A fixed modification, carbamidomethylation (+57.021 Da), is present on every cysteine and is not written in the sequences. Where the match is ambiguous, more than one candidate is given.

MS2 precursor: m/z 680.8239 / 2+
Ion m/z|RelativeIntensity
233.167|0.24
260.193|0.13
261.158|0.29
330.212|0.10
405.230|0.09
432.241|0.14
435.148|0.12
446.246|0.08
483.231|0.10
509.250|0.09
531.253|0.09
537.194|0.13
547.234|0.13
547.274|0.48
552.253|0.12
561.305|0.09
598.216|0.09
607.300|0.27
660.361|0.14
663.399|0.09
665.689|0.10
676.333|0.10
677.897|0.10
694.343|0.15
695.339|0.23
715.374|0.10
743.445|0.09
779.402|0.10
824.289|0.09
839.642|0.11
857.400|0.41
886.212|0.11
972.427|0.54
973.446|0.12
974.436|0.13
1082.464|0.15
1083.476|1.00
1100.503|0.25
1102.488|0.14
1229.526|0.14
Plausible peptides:
1. FLQDYFDGN(deam)LK - 98%
Elemental formula: C64H89N13O20; Error: -1.1 ppm; Intensity explained: 60%; Cleavages seen: 8 of 10; From protein: Protein disulfide-isomerase A3 (PDIA3, P30101); Position in protein: 352-362; Protein's organism: Homo sapiens; Precursor neutral mass: 1359.633 Da; Order taken from the database: G8-N9, L10-K11
Identified fragments:
* 233.167 = a2
* 260.193 = y2
* 261.158 = b2
* 432.241 = y4
* 435.148 = internal FDGN(deam)
* 547.274 = y5
* 607.300 = y10^2
* 676.333 = y6-H2O
* 694.343 = y6
* 857.400 = y7
* 972.427 = y8
* 1082.464 = y9-H2O
* 1083.476 = y9-NH3
* 1100.503 = y9

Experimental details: The sample comes from Homo sapiens. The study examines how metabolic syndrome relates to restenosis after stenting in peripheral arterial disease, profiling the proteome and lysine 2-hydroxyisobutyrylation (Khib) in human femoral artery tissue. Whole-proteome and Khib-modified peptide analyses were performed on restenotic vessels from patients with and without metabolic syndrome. The protein sample was treated with trypsin for digestion. Which instrument? timsTOF Pro. These are deconvoluted peaks, so an ion of higher charge, the precursor included, can appear at its 1+ m/z.